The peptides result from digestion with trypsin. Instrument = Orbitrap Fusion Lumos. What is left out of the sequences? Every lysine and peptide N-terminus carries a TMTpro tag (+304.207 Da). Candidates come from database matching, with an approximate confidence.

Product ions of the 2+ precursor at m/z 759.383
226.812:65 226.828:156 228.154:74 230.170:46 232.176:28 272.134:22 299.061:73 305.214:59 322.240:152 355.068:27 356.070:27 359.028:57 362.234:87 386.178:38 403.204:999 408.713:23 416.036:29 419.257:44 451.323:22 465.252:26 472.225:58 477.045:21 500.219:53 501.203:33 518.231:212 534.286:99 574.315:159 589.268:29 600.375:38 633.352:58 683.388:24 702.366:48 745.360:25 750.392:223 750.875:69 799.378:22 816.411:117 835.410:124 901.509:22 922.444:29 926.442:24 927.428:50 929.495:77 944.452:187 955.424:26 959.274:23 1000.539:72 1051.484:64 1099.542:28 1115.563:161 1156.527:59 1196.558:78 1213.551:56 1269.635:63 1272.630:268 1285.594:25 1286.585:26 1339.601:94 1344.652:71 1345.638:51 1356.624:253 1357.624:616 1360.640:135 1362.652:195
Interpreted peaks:
403.204	y4
518.231	y5 +N[Deamidated]
589.268	y6 +A
944.452	y9 +QNL
1156.527	y11 +PD
362.234	b1 +G
574.315	b3 +PD
702.366	b4 +Q
816.411	b5 +N
929.495	b6 +L
1000.539	b7 +A
1115.563	b8 +N[Deamidated]
272.134	y2-NH3
386.178	y4-NH3
501.203	y5-NH3
927.428	y9-NH3
901.509	a6
750.875	precursor-NH3^2
305.214	tag ion
Plausible peptides:
  GPDQNLAN[Deamidated]GGNR, 99%
Calculated mass: 1516.7555 Da; Cleavages seen: 7 of 11; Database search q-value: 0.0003; Protein match: Uncharacterized protein (Bd1240, Q6MNK8); Location: 51-62; Protein's organism: Bdellovibrio bacteriovorus; Neutral mass: 1516.751 Da; Order not fixed by the main ion series: P2-D3, G9-R12